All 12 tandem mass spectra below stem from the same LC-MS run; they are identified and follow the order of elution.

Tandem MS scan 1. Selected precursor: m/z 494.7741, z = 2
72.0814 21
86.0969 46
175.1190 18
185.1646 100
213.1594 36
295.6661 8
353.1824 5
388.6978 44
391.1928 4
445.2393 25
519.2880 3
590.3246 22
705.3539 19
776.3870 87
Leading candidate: VIADAKTDR (very high, 99%)
Explained peaks:
185.1646 a2+
776.3870 y7+
86.0969 Imm-L/I
388.6978 y7++
213.1594 b2+
445.2393 y8++
590.3246 y5+
72.0814 Imm-V
705.3539 y6+
175.1190 y1+
295.6661 y5++
353.1824 y6++
391.1928 y3+
519.2880 y4+

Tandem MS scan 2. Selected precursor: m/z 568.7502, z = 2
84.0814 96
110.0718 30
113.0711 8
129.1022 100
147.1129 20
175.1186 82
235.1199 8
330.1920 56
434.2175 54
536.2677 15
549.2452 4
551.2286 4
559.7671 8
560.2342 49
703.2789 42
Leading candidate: GMNREDC(+57.02)VR (high, 90%)
Explained peaks:
175.1186 y1+
434.2175 y3+
560.2342 precursor-NH3++
703.2789 b6+
549.2452 y4+

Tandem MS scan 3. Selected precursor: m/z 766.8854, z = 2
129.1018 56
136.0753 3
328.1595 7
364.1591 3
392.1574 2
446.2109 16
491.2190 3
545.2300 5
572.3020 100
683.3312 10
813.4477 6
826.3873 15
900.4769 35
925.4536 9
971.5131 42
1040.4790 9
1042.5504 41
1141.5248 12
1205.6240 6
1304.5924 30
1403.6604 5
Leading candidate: VGGNYAASLQPGAEAK (high, 90%)
Explained peaks:
572.3020 y6+
129.1018 a2+
971.5131 y10+
1042.5504 y11+
900.4769 y9+
683.3312 y7-NH3+
328.1595 b4+
813.4477 y8+
1205.6240 y12+
545.2300 b6-NH3+
136.0753 Imm-Y
491.2190 b5+
392.1574 int. GGNY

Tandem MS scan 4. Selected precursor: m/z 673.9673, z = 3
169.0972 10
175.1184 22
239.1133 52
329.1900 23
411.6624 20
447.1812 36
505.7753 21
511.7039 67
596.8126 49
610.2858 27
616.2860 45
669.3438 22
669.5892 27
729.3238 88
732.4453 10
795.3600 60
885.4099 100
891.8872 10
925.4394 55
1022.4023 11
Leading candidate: THGMHEEAELGVC(+57.02)AHWR (high, 90%)
Explained peaks:
885.4099 y7+
729.3238 y5+
511.7039 b9++
239.1133 b2+
447.1812 b8++
175.1184 y1+
411.6624 b7++
1022.4023 b9+

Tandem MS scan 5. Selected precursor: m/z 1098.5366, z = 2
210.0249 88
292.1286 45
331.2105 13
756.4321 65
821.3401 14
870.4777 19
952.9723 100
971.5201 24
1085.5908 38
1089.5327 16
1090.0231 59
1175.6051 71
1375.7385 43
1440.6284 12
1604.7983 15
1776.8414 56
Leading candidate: YQKGDNDSLGFTNPSQLGVR (high, 90%)
Explained peaks:
952.9723 y18++
1175.6051 y11+
756.4321 y7+
1090.0231 precursor-NH3++
1776.8414 y17+
292.1286 b2+
1375.7385 y13+
971.5201 y9+
870.4777 y8+
1089.5327 precursor-H2O++
1604.7983 y15+
821.3401 b7+
331.2105 y3+
1440.6284 b13+

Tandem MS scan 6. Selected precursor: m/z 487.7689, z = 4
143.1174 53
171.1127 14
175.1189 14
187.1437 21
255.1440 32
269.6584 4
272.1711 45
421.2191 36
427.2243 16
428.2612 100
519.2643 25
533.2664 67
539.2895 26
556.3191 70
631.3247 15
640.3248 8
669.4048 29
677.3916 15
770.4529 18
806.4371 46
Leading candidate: FKDFPHGVHITLQGVPR (high, 90%)
Explained peaks:
428.2612 y4+
556.3191 y5+
533.2664 b9++
272.1711 y2+
255.1440 y2-NH3+
669.4048 y6+
539.2895 y5-NH3+
770.4529 y7+
427.2243 b11+++
631.3247 b11-H2O++
175.1189 y1+

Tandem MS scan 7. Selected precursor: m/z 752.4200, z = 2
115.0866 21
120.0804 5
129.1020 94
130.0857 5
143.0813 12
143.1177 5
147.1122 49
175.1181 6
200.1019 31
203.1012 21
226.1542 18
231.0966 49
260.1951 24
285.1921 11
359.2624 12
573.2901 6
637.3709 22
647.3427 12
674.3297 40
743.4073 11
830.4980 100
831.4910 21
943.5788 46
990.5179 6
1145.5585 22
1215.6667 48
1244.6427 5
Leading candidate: TESDKIGSVLDVIK (high, 90%)
Explained peaks:
830.4980 y8+
129.1020 y1-H2O+
147.1122 y1+
231.0966 b2+
943.5788 y9+
674.3297 b6+
260.1951 y2+
637.3709 y12++
1145.5585 b11+
203.1012 a2+
359.2624 y3+
743.4073 precursor-H2O++
573.2901 b11++
130.0857 y1-NH3+
1244.6427 b12+

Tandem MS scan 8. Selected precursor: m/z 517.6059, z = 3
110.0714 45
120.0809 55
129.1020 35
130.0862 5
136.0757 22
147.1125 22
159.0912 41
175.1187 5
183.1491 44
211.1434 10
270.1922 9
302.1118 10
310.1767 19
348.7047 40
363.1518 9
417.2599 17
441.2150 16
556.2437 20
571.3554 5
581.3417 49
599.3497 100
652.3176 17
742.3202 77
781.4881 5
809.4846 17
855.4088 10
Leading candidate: LRELSPLWDMYK (very high, 98%)
Explained peaks:
599.3497 b5+
742.3202 y5+
581.3417 b5-H2O+
183.1491 int. PL-CO
159.0912 Imm-W
348.7047 b6++
129.1020 y1-H2O+
147.1125 y1+
136.0757 Imm-Y
556.2437 y4+
310.1767 y2+
809.4846 b7+
441.2150 y3+
211.1434 int. PL
302.1118 int. WD
855.4088 y6+
363.1518 y5-NH3++
270.1922 b2+
781.4881 a7+
130.0862 y1-NH3+
571.3554 a5+

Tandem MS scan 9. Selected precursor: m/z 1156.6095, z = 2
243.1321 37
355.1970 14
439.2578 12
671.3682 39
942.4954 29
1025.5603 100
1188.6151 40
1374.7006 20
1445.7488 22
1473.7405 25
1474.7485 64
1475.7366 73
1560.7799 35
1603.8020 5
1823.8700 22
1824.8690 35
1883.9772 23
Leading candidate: IEVSPLLDAWYPEKPINKAE (high, 90%)
Explained peaks:
1025.5603 y9+
1188.6151 y10+
671.3682 y6+
243.1321 b2+
1560.7799 y13+
942.4954 y16++
1883.9772 y16+
1445.7488 y12+
1374.7006 y11+
355.1970 int. PEK

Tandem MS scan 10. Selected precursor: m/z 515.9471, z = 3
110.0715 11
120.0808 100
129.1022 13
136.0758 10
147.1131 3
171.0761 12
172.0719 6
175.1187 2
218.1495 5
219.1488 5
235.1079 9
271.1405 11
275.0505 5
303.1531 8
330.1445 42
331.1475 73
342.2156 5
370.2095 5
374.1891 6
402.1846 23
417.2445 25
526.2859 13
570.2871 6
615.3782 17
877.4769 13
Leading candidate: NGSPTLVDFVVGNVK (high, 90%)
Explained peaks:
120.0808 Imm-F
417.2445 y4+
615.3782 y6+
526.2859 int. PTLVD
877.4769 y8+
129.1022 y1-H2O+
271.1405 int. VGN
570.2871 b6+
172.0719 b2+
342.2156 y3-H2O+
370.2095 int. VVGN
147.1131 y1+

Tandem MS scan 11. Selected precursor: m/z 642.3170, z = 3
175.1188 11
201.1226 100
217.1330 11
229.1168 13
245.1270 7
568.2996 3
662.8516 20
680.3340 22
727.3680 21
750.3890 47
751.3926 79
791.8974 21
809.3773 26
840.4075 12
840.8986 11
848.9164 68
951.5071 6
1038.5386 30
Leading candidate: DLNEEFRIVEGATFER (high, 90%)
Explained peaks:
201.1226 a2+
848.9164 y14++
809.3773 y7+
680.3340 y6+
791.8974 y13++
727.3680 y12++
662.8516 y11++
229.1168 b2+
840.4075 y14-NH3++
175.1188 y1+

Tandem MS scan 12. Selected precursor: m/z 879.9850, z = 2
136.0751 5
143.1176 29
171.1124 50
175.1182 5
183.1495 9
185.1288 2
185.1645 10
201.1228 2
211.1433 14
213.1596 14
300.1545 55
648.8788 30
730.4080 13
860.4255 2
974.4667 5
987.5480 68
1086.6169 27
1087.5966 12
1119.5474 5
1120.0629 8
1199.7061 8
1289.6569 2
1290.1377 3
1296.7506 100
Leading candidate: AVEYPLVGEDLLALTR (high, 90%)
Explained peaks:
1296.7506 y12+
987.5480 y9+
300.1545 b3+
171.1124 b2+
648.8788 y12++
143.1176 a2+
1086.6169 y10+
213.1596 int. LV
211.1433 int. PL
730.4080 y13++
185.1645 int. LV-CO
183.1495 int. PL-CO
1199.7061 y11+
175.1182 y1+
136.0751 Imm-Y
185.1288 int. LA

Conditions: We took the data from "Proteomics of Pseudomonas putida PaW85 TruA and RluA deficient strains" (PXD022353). Sample source (organism): Pseudomonas putida KT2440. The peptides result from digestion with trypsin. Instrument | LTQ Orbitrap XL.